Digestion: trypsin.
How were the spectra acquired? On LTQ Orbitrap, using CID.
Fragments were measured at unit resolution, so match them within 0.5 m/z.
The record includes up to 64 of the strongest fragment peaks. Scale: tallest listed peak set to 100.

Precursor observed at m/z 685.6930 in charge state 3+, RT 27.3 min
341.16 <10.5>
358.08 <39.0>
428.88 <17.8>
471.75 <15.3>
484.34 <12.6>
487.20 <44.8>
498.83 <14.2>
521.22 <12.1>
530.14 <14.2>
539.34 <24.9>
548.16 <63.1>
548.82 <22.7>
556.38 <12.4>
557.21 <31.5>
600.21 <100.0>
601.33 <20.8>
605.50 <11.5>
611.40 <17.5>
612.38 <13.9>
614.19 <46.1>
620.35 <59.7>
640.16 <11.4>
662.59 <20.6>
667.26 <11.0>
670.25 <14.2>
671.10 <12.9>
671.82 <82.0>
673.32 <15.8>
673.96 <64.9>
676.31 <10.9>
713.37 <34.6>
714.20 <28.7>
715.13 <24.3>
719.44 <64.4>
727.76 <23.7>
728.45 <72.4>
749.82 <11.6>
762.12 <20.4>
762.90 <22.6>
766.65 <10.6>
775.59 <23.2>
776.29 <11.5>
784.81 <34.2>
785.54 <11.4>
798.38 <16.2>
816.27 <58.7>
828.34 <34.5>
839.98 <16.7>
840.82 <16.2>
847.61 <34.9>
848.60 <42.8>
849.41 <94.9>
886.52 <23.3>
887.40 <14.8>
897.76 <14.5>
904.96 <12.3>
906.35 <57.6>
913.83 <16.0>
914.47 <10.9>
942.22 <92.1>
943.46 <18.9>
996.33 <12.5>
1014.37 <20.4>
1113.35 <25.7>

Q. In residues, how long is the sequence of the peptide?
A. Number of residues: 19.

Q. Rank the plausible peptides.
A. LDEAKGTTPTVNDIIENPK [high, 99%]

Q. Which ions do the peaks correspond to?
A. y5 600.21, y16++ or b16++ 849.41, b13++ 671.82, b14++ 728.45, b14-H2O++ 719.44, y11++ 620.35, b8 816.27, b17++ 906.35, b6 or b12++ 614.19, y4 487.20, y3 or b3 358.08, y6 713.37, y7 828.34, b15++ 784.81, b5 or b11++ 557.21, y5 iso1 601.33, b10 1014.37, y17++ 913.83, y8++ 471.75, b10-H2O++ 498.83, y9++ 521.22, y14++ 749.82

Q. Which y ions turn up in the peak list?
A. y4, y5, y6, y7, y8, y9, y11, y14 and y17.

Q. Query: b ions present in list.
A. b8, b10, b13, b14, b15 and b17.

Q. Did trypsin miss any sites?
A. Missed sites: 1, after K5.